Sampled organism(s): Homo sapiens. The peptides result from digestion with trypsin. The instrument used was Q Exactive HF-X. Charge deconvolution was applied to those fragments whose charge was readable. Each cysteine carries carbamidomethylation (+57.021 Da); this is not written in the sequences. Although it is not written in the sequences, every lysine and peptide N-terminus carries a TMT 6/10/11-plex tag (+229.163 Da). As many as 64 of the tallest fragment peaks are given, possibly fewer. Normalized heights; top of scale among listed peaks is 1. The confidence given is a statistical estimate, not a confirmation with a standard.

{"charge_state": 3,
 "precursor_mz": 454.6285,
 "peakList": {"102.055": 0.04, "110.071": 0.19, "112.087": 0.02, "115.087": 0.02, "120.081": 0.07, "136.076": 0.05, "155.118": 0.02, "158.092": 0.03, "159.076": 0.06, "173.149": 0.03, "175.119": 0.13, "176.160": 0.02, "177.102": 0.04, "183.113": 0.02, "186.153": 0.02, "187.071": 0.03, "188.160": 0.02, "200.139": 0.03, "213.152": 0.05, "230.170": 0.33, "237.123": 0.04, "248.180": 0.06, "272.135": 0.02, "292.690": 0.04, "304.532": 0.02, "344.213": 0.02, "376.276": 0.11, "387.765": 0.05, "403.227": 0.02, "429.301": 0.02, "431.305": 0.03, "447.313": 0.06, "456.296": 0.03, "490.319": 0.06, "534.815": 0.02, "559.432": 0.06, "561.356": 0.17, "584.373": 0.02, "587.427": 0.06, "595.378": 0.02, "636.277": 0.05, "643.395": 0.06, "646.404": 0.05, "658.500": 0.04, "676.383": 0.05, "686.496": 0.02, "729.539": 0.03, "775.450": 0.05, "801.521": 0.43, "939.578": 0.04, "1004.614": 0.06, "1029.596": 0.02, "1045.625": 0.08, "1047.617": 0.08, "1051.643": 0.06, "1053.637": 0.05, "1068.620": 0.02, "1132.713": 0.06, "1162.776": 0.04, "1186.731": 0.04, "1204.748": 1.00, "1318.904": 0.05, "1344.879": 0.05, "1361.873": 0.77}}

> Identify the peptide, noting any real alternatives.
  KVDAGGK [very high, 98%]

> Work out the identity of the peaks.
230.170 = cleaved tag, 376.276 = y1, 490.319 = y3, 559.432 = a1, 561.356 = y4, 587.427 = b1, 658.500 = a2, 676.383 = y5, 686.496 = b2, 775.450 = y6, 801.521 = b3, 1361.873 = precursor

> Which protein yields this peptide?
Large ribosomal subunit protein eL6 (RPL6, Q02878), residues 20 to 26.

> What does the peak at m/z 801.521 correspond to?
The m/z 801.521 peak is b3, meaning the first 3 residues (KVD), charge 1+.